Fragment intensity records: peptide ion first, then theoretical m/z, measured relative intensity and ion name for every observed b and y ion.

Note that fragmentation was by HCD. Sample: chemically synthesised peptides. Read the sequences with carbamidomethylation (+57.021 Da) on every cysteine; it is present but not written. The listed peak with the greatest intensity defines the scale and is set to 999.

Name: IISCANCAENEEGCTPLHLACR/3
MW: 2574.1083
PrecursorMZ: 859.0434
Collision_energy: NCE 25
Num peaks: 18
227.175 160 b2
314.207 30 b3
406.187 10 y3
433.737 30 y7 2+
484.261 10 y8 2+
592.787 40 y10 2+
657.308 40 y11 2+
778.851 80 y13 2+
843.372 90 y14 2+
866.466 60 y7
878.891 180 y15 2+
958.906 130 y16 2+
967.514 10 y8
1015.927 220 y17 2+
1051.446 180 y18 2+
1131.461 140 y19 2+
1174.977 999 y20 2+
1231.519 50 y21 2+

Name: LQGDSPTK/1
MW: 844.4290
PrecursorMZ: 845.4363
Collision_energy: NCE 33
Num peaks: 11
147.113 110 y1
242.150 170 b2
248.160 180 y2
299.171 20 b3
345.213 999 y3
432.245 729 y4
501.230 70 b5
547.272 80 y5
604.294 509 y6
699.331 40 b7
732.352 100 y7

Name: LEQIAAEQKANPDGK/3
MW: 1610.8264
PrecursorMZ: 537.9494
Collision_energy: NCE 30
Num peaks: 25
147.113 180 y1
204.134 500 y2
243.134 639 b2
319.161 80 y3
365.198 60 y7 2+
371.193 509 b3
416.214 999 y4
429.227 80 y8 2+
484.277 80 b4
493.749 70 y9 2+
529.267 270 y10 2+
555.314 80 b5
564.786 230 y11 2+
621.328 250 y12 2+
626.351 70 b6
685.357 210 y13 2+
729.389 420 y7
749.878 110 y14 2+
755.393 50 b7
857.448 190 y8
883.452 40 b8
986.490 200 y9
1057.527 240 y10
1128.564 350 y11
1241.648 50 y12

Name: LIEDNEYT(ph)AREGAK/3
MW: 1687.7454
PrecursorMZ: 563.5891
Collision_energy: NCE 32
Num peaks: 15
147.113 649 y1
218.150 200 y2
227.175 999 b2
275.171 380 y3
316.180 140 y6 2+
404.214 250 y4
560.315 450 y5
609.761 609 y10 2+
631.352 789 y6
667.275 410 y11 2+
731.796 589 y12 2+
788.338 250 y13 2+
812.366 200 y7
975.430 130 y8
1218.515 230 y10

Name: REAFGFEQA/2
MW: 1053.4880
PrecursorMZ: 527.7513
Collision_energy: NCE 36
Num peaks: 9
218.114 120 y2
281.143 10 b5 2+
286.151 40 b2
357.188 90 b3
504.257 160 b4
561.278 999 b5
708.346 769 b6
837.389 430 b7
965.448 20 b8

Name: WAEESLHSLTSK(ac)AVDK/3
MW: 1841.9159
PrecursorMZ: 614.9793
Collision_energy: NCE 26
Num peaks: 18
147.113 90 y1
258.124 170 b2
262.140 70 y2
387.166 20 b3
395.719 20 y7 2+
432.245 60 y4
470.712 30 b8 2+
564.306 140 y10 2+
620.848 30 y11 2+
664.364 190 y12 2+
689.383 100 y6
728.886 300 y13 2+
790.430 170 y7
793.407 999 y14 2+
828.926 999 y15 2+
903.515 90 y8
990.547 210 y9
1127.605 80 y10

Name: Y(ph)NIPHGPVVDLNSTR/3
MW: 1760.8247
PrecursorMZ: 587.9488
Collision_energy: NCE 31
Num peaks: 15
175.119 330 y1
358.080 679 b2
363.199 120 y3
471.164 220 b3
477.242 689 y4
590.326 509 y5
597.815 390 y11 2+
646.341 320 y12 2+
705.353 999 y6
762.297 120 b6
804.421 290 y7
958.418 430 b8
1000.542 80 y9
1057.564 430 y10
1172.514 200 b10

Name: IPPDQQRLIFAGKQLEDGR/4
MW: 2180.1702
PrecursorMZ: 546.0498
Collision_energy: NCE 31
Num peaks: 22
211.144 135 b2
232.140 270 y2
347.167 67 y3
359.180 27 y6 2+
423.224 27 b4
451.738 27 y8 2+
474.767 13 b8 2+
476.210 108 y4
487.257 27 y9 2+
531.635 40 b14 3+
560.791 27 y10 2+
586.992 81 y15 3+
589.294 175 y5
612.344 40 b16 3+
625.334 40 y16 3+
657.685 999 y17 3+
690.036 324 y18 3+
717.353 108 y6
902.469 27 y8
937.498 13 y16 2+
973.506 13 y9
986.024 13 y17 2+

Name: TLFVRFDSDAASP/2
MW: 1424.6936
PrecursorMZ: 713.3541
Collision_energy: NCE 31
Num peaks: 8
215.139 789 b2
362.207 629 b3
461.276 80 b4
483.220 30 y9 2+
606.288 10 y11 2+
965.432 999 y9
1064.501 410 y10
1211.569 310 y11

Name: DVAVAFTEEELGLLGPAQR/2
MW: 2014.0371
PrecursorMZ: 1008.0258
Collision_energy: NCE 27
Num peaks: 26
175.119 50 y1
215.103 110 b2
286.140 410 b3
303.178 40 y2
385.208 200 b4
456.245 200 b5
471.267 400 y4
528.289 999 y5
603.314 100 b6
641.373 370 y6
704.361 50 b7
754.457 160 y7
811.478 500 y8
833.404 30 b8
924.562 160 y9
962.447 60 b9
1053.605 110 y10
1091.489 90 b10
1182.648 160 y11
1204.573 60 b11
1261.595 110 b12
1311.690 150 y12
1374.679 50 b13
1412.738 250 y13
1559.806 180 y14
1630.844 160 y15

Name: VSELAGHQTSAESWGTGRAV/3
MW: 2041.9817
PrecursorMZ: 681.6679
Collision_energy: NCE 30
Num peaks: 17
187.108 120 b2
316.150 70 b3
373.701 60 y7 2+
402.246 160 y4
503.294 200 y5
560.315 999 y6
694.352 40 b7
746.394 300 y7
833.426 270 y8
864.427 50 y17 2+
962.469 70 y9
963.459 60 b19 2+
972.464 80 y19 2+
1081.527 50 b11
1210.570 80 b12
1221.586 40 y12
1297.602 60 b13